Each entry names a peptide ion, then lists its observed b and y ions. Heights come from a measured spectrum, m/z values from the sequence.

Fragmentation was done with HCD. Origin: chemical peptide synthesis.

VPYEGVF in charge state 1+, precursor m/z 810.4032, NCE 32
> 166.086 90 y1
> 197.128 519 b2
> 265.155 50 y2
> 360.192 290 b3
> 451.219 70 y4
> 489.234 420 b4
> 546.256 999 b5
> 614.282 30 y5
> 645.324 360 b6
> 711.335 420 y6

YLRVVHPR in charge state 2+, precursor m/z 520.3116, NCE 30
> 175.119 659 y1
> 272.172 689 y2
> 277.155 150 b2
> 382.238 150 y6++
> 384.729 90 b6++
> 409.231 240 y3
> 433.256 290 b3
> 508.299 270 y4
> 607.367 539 y5
> 631.393 170 b5
> 768.452 999 b6
> 865.504 160 b7

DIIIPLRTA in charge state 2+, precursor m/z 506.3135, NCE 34
> 229.118 290 b2
> 279.174 130 y5++
> 342.202 260 b3
> 347.204 10 y3
> 455.286 20 b4
> 460.288 20 y4
> 557.341 999 y5
> 670.425 310 y6
> 783.509 280 y7

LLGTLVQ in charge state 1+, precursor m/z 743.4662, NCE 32
> 147.076 999 y1
> 227.175 619 b2
> 246.145 230 y2
> 385.245 180 b4
> 498.329 140 b5
> 517.298 140 y5
> 597.397 110 b6